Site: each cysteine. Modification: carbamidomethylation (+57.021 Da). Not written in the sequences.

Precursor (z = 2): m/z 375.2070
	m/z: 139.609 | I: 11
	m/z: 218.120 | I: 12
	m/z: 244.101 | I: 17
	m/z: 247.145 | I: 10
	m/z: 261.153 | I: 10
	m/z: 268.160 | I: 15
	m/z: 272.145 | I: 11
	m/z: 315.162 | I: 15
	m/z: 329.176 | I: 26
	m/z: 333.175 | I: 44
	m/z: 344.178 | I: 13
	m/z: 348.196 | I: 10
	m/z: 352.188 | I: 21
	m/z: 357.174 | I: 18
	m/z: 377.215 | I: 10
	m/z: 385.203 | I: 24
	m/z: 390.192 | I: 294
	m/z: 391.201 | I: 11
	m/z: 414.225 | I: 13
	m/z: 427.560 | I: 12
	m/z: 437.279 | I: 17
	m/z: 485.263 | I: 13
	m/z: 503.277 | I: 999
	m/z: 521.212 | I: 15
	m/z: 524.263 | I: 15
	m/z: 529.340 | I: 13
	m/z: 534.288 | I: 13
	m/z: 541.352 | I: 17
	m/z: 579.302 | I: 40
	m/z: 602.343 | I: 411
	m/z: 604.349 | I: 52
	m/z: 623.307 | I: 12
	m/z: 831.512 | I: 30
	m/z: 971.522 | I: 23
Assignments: 333.18: y3 +DAK, 390.19: y4 +G, 503.28: y5 +L, 602.34: y6 +V, 247.15: b2 +FV, 315.16: y3-H2O, 485.26: y5-H2O, 357.17: int LGDA, 385.20: int VLGD
Leading candidate: FVLGDAK
Probability: 98%
Mods: none
Chemical formula: C35H56N8O10
Share of listed intensity explained: 81%
Protein: STI1 domain-containing protein (PDIGIT_LOCUS1198, A0A9W4XDS8)
Protein positions: 247-253
Species: Periconia digitata
Neutral mass: 748.399 Da

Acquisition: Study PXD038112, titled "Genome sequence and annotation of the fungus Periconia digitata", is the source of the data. The origin of the sample is Periconia digitata. Conditions of this sample: strain: Y3 (CNCM I-4278); material: mycelium. Protease for the digest: trypsin. Spectra from timsTOF Pro.